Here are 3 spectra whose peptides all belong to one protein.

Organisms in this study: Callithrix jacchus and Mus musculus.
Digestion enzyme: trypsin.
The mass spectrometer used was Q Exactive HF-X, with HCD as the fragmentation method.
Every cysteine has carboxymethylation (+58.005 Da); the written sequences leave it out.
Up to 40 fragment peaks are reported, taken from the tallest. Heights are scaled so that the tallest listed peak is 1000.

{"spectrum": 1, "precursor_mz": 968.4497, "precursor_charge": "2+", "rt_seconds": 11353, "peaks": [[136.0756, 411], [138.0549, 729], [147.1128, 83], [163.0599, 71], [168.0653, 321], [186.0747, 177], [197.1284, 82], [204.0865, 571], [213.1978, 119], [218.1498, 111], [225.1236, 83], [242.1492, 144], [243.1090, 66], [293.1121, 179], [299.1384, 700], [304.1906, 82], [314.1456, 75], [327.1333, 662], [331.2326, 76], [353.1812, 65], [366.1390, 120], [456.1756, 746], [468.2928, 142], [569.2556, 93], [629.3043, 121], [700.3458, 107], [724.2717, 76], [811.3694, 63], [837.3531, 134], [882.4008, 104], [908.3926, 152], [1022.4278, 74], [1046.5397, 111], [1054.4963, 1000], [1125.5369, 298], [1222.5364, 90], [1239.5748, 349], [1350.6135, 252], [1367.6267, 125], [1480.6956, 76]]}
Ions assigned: 147.11 (y1 +K); 218.15 (y2 +A); 331.23 (y3 +L); 468.29 (y4 +H); 629.30 (y5 +C); 700.35 (y6 +A); 1054.50 (y9 +PEQ); 1125.54 (y10 +A); 1239.57 (y11 +N); 1367.63 (y12 +Q); 1480.70 (y13 +I); 327.13 (b2 +YY); 456.18 (b3 +E); 569.26 (b4 +I); 811.37 (b6 +QN); 882.40 (b7 +A); 1222.54 (y11-NH3); 1350.61 (y12-NH3); 299.14 (a2); 242.15 (int IQ); 243.11 (int QN); 293.11 (int YE); 314.15 (int QNA); 724.27 (int PEQACH); 136.08 (immonium Y)
Putative IDs:
- YYEIQNAPEQACHLAK (confidence 99%)

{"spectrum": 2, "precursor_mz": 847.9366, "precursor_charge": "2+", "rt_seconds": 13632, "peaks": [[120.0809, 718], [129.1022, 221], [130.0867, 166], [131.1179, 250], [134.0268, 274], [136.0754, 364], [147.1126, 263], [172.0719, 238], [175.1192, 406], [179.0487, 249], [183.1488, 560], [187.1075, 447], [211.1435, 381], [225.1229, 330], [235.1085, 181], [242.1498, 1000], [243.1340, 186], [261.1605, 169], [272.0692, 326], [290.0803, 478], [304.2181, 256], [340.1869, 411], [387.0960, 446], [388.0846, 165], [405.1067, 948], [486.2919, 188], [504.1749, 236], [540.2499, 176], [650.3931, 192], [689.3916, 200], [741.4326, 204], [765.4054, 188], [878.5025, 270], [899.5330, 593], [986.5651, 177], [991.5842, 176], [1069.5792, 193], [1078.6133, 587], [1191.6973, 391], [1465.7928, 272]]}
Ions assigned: 147.11 (y1 +K); 650.39 (y5); 878.50 (y7 +LD); 991.58 (y8 +L); 1078.61 (y9 +S); 1191.70 (y10 +L); 290.08 (b2 +CQ); 405.11 (b3 +D); 504.17 (b4 +V); 129.10 (y1-H2O); 130.09 (y1-NH3); 272.07 (b2-H2O); 387.10 (b3-H2O); 388.08 (b3-NH3); 134.03 (a1); 136.08 (immonium Y)
Putative IDs:
- CQDVLSLLDNYLIK (confidence 99%)

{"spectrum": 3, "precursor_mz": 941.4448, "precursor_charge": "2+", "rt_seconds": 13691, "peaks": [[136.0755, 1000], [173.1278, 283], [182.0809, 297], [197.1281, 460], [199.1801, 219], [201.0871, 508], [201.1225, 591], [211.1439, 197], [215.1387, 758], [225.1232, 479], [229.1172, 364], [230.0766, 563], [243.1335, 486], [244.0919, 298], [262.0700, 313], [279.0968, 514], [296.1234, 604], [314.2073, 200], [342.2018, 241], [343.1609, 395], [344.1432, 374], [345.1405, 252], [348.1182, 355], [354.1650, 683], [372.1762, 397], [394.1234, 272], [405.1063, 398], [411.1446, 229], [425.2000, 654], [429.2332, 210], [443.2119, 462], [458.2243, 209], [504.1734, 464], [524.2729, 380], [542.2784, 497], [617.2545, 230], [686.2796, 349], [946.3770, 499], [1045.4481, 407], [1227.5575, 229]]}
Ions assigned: 182.08 (y1 +Y); 296.12 (y2 +N); 243.13 (b2 +EL); 372.18 (b3 +E); 443.21 (b4 +A); 542.28 (b5 +V); 946.38 (b8 +CQD); 1045.45 (b9 +V); 279.10 (y2-NH3); 394.12 (y3-NH3); 225.12 (b2-H2O); 354.17 (b3-H2O); 425.20 (b4-H2O); 524.27 (b5-H2O); 1227.56 (b11-H2O); 215.14 (a2); 173.13 (int LS-CO); 201.09 (int EA); 201.12 (int LS); 229.12 (int LD); 230.08 (int DN); 244.09 (int QD); 314.21 (int LSL); 342.20 (int LLD); 343.16 (int QDV); 405.11 (int CQD); 429.23 (int SLLD); 504.17 (int VCQD); 136.08 (immonium Y)
Putative IDs:
- ELEAVCQDVLSLLDNY (confidence 99%)

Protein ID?
14-3-3 protein gamma (Ywhag, P61982, Mus musculus).

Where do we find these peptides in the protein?
ELEAVCQDVLSLLDNY (92-107), CQDVLSLLDNYLIK (97-110), YYEIQNAPEQACHLAK (183-198).

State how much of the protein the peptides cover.
14% of the protein: 35 of 247 residues.